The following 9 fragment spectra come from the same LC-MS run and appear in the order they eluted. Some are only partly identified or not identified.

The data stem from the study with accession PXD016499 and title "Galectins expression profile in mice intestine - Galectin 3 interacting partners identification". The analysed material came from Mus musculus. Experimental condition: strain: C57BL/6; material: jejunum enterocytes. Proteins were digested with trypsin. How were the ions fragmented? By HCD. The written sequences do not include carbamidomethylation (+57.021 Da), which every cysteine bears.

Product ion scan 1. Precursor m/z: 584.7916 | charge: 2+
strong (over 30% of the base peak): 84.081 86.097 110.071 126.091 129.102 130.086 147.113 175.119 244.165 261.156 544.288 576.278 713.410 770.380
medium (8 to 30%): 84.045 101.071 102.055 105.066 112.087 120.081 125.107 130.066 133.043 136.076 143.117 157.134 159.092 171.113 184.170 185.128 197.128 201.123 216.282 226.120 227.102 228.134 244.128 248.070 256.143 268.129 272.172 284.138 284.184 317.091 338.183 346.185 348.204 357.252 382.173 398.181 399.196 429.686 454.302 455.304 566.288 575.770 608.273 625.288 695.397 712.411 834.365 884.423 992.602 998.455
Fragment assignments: 147.113 y(1); 261.156 y(2); 544.288 y(4); 770.380 y(6); 884.423 y(7); 998.455 y(8); 171.113 b(1); 399.196 b(3); 625.288 b(5); 129.102 y(1)-18; 130.086 y(1)-17; 244.128 y(2)-17; 268.129 b(2)-17; 382.173 b(3)-17; 608.273 b(5)-17; 143.117 a(1); 576.278 prec-17(2+); 398.181 internal PWN; 84.045 immonium E-18; 84.081 immonium K-17; 102.055 immonium E; 159.092 immonium W
Best match: (ac)-KNNPEPWNK
Estimated confidence: probable, 90%
Close rivals: -
Precursor error: +1.2 ppm
Matched intensity: 48%

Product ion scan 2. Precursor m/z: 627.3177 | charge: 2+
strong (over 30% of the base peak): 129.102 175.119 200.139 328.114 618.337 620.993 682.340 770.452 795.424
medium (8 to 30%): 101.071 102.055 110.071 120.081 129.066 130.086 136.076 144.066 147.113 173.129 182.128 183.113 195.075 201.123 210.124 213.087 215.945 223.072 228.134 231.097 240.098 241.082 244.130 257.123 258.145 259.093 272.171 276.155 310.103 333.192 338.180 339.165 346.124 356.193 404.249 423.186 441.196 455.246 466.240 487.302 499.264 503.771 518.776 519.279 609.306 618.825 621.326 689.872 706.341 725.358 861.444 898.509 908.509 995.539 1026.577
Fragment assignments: 147.113 y(1); 276.155 y(2); 404.249 y(3); 519.279 y(4); 682.340 y(5); 795.424 y(6); 908.509 y(7); 995.539 y(8); 259.093 b(2); 346.124 b(3); 129.102 y(1)-18; 130.086 y(1)-17; 258.145 y(2)-18; 241.082 b(2)-18; 328.114 b(3)-18; 441.196 b(4)-18; 144.066 a(1); 231.097 a(2); 102.055 immonium E; 136.076 immonium Y
Best match: (ac)-ESSLLYDKEK
Estimated confidence: probable, 85%
Close rivals: -
Precursor error: +1.7 ppm
Matched intensity: 36%

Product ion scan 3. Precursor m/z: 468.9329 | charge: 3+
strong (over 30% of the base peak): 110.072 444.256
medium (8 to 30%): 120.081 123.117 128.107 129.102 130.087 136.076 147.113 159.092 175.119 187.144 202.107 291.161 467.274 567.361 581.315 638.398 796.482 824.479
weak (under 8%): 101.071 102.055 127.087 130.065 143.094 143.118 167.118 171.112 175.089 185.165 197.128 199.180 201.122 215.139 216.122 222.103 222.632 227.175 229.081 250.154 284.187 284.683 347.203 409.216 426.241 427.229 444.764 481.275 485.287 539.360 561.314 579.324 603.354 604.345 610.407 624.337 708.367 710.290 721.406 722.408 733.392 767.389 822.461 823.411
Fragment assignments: 175.119 y(1); 347.203 y(3); 444.256 y(4); 222.632 y(4)(2+); 581.315 y(5); 291.161 y(5)(2+); 767.389 y(6); 567.361 b(5); 284.187 b(5)(2+); 638.398 b(6); 824.479 b(7); 481.275 b(8)(2+); 426.241 y(4)-18; 427.229 y(4)-17; 610.407 a(6); 796.482 a(7); 143.118 internal GI-28; 171.112 internal GI; 110.072 immonium H; 159.092 immonium W
Best match: (ac)-RVGIVAWHPTAR
Estimated confidence: uncertain, 50%
Close rivals: -

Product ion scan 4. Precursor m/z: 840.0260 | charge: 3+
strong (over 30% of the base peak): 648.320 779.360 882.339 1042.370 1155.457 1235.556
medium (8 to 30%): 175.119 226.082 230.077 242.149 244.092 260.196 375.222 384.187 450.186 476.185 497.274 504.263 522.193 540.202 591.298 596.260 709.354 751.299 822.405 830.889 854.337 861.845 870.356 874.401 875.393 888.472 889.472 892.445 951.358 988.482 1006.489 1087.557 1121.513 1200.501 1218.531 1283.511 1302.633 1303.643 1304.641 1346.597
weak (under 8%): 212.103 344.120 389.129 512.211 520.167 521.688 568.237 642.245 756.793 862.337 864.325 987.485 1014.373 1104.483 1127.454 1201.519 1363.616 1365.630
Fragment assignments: 260.196 y(2); 375.222 y(3); 504.263 y(4); 591.298 y(5); 648.320 y(6); 779.360 y(7); 892.445 y(8); 1006.489 y(9); 1121.513 y(10); 1235.556 y(11); 1363.616 y(12); 540.202 b(5); 751.299 b(7); 882.339 b(8); 1042.370 b(9); 521.688 b(9)(2+); 1155.457 b(10); 1283.511 b(11); 756.793 b(13)(2+); 870.356 b(15)(2+); 988.482 y(9)-18; 1104.483 y(10)-17; 1218.531 y(11)-17; 1346.597 y(12)-17; 522.193 b(5)-18; 864.325 b(8)-18; 861.845 b(15)-17(2+); 512.211 a(5); 1014.373 a(9); 1127.454 a(10); 212.103 internal PN; 230.077 internal ND; 242.149 internal LQ; 344.120 internal NDN; 389.129 internal GSED
Best match: (ac)-DGTSHPNMCLQNDNLMGSEDLK
Estimated confidence: favoured, 70%
Close rivals: -

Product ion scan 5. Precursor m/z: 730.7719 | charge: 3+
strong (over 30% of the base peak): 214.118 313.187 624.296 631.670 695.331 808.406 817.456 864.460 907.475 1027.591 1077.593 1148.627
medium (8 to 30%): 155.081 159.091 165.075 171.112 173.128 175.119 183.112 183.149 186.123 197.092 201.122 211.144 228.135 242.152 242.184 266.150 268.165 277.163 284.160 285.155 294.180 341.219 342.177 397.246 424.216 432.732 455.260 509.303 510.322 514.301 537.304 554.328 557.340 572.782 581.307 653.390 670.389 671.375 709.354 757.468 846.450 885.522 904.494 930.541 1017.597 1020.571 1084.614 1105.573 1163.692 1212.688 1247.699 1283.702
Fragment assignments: 670.389 y(6); 817.456 y(7); 930.541 y(8); 1027.591 y(9); 514.301 y(9)(2+); 1084.614 y(10); 1212.688 y(12); 1283.702 y(13); 242.184 b(2)
Best match: LKPSVIIGVAGAGPLFTH(ox)GVIK
Estimated confidence: outside chance, 30%
Close rivals: -

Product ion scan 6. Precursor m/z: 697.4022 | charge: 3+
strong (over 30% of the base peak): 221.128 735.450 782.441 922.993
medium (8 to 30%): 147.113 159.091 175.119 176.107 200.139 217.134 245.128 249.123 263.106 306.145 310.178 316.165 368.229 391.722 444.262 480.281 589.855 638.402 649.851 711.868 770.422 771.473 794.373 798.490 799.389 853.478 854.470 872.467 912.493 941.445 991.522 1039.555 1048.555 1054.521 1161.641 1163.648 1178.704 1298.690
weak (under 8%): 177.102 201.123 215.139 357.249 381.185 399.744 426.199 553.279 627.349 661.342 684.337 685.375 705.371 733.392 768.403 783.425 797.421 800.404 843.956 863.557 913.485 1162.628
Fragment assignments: 175.119 y(1); 638.402 y(6); 735.450 y(7); 368.229 y(7)(2+); 1178.704 y(11); 589.855 y(11)(2+); 381.185 b(4); 912.493 b(9); 853.478 b(17)(2+); 200.139 a(3); 316.165 internal PFA; 444.262 internal PFAK
Best match: AGVH(ox)TFLGIPFAKPPVGPLR
Estimated confidence: outside chance, 35%
Close rivals: -

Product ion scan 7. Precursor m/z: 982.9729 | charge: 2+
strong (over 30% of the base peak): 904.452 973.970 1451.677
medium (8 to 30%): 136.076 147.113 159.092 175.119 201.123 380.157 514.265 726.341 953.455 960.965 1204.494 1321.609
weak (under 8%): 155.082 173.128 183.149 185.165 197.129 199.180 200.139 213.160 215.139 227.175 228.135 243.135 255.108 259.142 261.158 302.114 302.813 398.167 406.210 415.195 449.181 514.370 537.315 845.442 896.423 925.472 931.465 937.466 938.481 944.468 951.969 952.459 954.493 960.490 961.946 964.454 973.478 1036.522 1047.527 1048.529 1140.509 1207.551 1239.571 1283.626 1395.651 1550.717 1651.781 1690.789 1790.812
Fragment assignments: 175.119 y(1); 960.490 y(8); 1047.527 y(9); 1207.551 y(10); 1451.677 y(12); 726.341 y(12)(2+); 1550.717 y(13); 1651.781 y(14); 904.452 y(15)(2+); 415.195 b(3); 514.265 b(4); 1395.651 b(12); 1790.812 b(15); 259.142 y(2)-17; 406.210 y(3)-17; 398.167 b(3)-17; 973.970 prec-18(2+); 173.128 internal TV-28; 197.129 internal VP; 201.123 internal TV; 1048.529 y(9)+i
Best match: (ac)-DRTVPFCSTFAAFFTR
Estimated confidence: favoured, 75%
Close rivals: -

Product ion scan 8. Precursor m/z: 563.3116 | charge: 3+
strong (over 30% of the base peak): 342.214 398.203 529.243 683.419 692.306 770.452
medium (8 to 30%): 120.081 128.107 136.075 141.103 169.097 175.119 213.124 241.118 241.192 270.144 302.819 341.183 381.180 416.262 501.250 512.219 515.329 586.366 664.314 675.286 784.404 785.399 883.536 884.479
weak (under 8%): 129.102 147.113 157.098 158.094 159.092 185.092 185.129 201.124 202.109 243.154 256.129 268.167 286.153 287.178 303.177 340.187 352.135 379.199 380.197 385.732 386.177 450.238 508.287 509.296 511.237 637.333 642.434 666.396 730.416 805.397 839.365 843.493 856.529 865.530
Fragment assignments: 175.119 y(1); 303.177 y(2); 416.262 y(3); 515.329 y(4); 586.366 y(5); 683.419 y(6); 342.214 y(6)(2+); 770.452 y(7); 385.732 y(7)(2+); 883.536 y(8); 270.144 b(2); 341.183 b(3); 398.203 b(4); 529.243 b(5); 692.306 b(6); 805.397 b(7); 158.094 y(1)-17; 286.153 y(2)-17; 666.396 y(6)-17; 865.530 y(8)-18; 380.197 b(4)-18; 381.180 b(4)-17; 511.237 b(5)-18; 512.219 b(5)-17; 675.286 b(6)-17; 128.107 a(1); 501.250 a(5); 664.314 a(6); 141.103 internal PA-28; 157.098 internal SP-28; 169.097 internal PA; 185.092 internal SP; 201.124 internal LS; 256.129 internal SPA; 268.167 internal PAV; 352.135 internal GMY; 136.075 immonium Y
Best match: (ac)-INAGMYILSPAVLQR
Estimated confidence: probable, 90%
Close rivals: -
Precursor error: +0.2 ppm
Matched intensity: 76%

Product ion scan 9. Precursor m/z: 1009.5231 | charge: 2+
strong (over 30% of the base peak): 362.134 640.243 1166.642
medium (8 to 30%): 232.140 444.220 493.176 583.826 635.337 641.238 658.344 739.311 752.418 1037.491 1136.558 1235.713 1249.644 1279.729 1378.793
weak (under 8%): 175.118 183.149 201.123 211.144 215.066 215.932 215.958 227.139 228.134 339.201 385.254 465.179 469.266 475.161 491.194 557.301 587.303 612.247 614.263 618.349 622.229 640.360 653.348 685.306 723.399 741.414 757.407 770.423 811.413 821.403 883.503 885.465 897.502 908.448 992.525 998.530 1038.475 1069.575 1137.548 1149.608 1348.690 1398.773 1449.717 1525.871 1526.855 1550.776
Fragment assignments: 175.118 y(1); 587.303 y(4); 658.344 y(5); 757.407 y(6); 885.465 y(7); 1069.575 y(9); 1166.642 y(10); 583.826 y(10)(2+); 1279.729 y(11); 640.360 y(11)(2+); 1378.793 y(12); 1525.871 y(13); 215.066 b(2); 362.134 b(3); 493.176 b(4); 640.243 b(5); 739.311 b(6); 1149.608 y(10)-17; 475.161 b(4)-18; 622.229 b(5)-18; 1550.776 b(14)-18; 465.179 a(4); 612.247 a(5); 183.149 internal IP-28; 211.144 internal IP; 228.134 internal QV
Best match: (ac)-GDFMFVIPALQVAHFQR
Estimated confidence: probable, 90%
Close rivals: -
Precursor error: +3.6 ppm
Matched intensity: 60%